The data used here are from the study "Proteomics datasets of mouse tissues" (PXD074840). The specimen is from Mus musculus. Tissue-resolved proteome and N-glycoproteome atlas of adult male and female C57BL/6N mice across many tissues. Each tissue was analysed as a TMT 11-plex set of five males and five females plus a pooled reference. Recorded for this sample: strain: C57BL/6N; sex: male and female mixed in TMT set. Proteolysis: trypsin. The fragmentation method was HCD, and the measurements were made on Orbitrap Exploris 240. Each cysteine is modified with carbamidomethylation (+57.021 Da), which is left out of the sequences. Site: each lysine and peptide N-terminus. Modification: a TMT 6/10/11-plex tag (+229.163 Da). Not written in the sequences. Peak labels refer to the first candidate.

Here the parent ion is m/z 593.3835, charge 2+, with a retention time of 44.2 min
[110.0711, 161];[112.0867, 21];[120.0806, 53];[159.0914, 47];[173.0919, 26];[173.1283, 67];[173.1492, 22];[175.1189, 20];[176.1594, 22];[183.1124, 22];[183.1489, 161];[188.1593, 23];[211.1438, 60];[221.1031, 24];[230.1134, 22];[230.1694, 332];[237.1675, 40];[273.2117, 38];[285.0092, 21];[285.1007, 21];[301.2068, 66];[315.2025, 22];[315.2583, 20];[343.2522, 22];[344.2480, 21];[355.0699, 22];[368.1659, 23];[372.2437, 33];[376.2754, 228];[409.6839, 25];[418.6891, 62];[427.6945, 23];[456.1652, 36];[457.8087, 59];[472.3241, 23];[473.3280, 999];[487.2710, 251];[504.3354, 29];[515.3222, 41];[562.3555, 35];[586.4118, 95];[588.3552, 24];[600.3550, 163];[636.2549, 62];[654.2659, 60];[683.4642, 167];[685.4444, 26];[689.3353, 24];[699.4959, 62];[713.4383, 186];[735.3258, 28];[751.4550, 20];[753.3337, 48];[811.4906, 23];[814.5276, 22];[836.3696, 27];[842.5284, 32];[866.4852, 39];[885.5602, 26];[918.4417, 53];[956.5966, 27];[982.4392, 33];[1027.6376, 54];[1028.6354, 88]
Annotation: 376.2754 y1 +K; 473.3280 y2 +P; 586.4118 y3 +L; 699.4959 y4 +I; 814.5276 y5 +D; 885.5602 y6 +A; 301.2068 b1 +A; 372.2437 b2 +A; 487.2710 b3 +D; 600.3550 b4 +I; 713.4383 b5 +L; 273.2117 a1; 344.2480 a2; 685.4444 a5; 183.1489 int LP-CO; 211.1438 int LP; 230.1694 intact tag
Best hit: AADILPK, very strong, 99%
Mods: only the fixed ones
Formula: C49[13C]8H98N10[15N]2O14
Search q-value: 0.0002
Source protein: Heat shock protein 75 kDa, mitochondrial (Trap1, Q9CQN1)
Species: Mus musculus
Precursor neutral mass: 1184.752 Da